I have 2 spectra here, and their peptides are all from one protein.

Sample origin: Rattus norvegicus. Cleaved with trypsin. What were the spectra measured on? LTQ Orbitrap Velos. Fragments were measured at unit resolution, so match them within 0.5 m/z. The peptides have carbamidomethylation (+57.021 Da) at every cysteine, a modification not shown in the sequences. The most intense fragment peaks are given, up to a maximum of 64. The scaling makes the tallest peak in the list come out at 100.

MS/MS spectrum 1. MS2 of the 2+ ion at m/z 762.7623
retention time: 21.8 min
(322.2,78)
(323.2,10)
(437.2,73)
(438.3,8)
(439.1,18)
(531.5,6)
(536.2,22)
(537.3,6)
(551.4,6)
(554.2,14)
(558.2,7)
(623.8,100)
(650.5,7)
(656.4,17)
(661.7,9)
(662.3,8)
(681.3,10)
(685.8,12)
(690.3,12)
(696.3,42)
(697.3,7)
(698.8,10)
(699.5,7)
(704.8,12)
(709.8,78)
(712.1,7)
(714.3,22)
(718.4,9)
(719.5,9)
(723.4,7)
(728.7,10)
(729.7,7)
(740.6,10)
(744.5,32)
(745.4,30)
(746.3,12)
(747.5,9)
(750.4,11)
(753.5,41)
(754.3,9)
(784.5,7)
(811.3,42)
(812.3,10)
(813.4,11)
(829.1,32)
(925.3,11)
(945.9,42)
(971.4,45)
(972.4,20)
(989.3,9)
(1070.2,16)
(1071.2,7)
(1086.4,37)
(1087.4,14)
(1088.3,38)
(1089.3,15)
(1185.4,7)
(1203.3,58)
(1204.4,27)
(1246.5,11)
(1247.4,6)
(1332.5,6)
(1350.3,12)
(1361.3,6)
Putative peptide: YDCDCDCVDFR, 99%
Annotation:
322.2 y_2
437.2 y_3
438.3 y_3 M+1
439.1 b_3
536.2 y_4
537.3 y_4 M+1
554.2 b_4
623.8 y_9++
681.3 y_10++
696.3 y_5
697.3 y_5 M+1
714.3 b_5
753.5 precursor-H2O++
811.3 y_6
812.3 y_6 M+1
829.1 b_6
971.4 y_7
972.4 y_7 M+1
989.3 b_7
1086.4 y_8
1087.4 y_8 M+1
1088.3 b_8
1089.3 b_8 M+1
1185.4 b_9-H2O
1203.3 b_9
1204.4 b_9 M+1
1246.5 y_9
1247.4 y_9 M+1
1332.5 b_10-H2O
1350.3 b_10

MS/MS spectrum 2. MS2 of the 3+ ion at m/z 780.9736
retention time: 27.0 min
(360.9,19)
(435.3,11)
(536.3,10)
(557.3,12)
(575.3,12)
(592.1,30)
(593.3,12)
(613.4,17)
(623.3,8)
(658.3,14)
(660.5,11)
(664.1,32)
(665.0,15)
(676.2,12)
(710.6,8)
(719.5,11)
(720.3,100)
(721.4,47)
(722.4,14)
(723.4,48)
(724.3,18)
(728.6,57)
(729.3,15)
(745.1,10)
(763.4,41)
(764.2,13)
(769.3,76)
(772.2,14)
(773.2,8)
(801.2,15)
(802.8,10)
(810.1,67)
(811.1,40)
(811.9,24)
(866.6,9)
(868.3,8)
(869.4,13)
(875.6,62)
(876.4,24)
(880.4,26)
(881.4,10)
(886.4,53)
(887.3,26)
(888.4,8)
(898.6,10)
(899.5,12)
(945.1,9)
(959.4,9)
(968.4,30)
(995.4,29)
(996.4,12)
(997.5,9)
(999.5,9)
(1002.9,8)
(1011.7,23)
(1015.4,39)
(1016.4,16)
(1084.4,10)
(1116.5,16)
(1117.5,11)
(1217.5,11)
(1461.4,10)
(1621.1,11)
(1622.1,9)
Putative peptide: GDFSGQMYETTEDCPSTMER, 99%
Annotation:
360.9 y_6++
435.3 y_3
536.3 y_4
575.3 b_6-NH3
592.1 b_6
593.3 b_6 M+1
613.4 y_10++
623.3 y_5
664.1 y_11++
720.3 y_6
721.4 y_6 M+1
723.4 b_7
724.3 b_7 M+1
728.6 y_12++
810.1 y_13++
868.3 b_8-H2O
869.4 b_8-NH3
875.6 y_14++
880.4 y_7
881.4 y_7 M+1
886.4 b_8
887.3 b_8 M+1
968.4 y_16++
995.4 y_8
996.4 y_8 M+1
1011.7 y_17++
1015.4 b_9
1016.4 b_9 M+1
1084.4 b_19++
1116.5 b_10
1117.5 b_10 M+1
1217.5 b_11

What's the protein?
Gamma-crystallin S (Crygs, P0C5E9).

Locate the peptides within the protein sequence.
YDCDCDCVDFR (21-31), GDFSGQMYETTEDCPSTMER (102-121).

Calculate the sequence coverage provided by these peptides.
31 of the 178 residues, or 17%.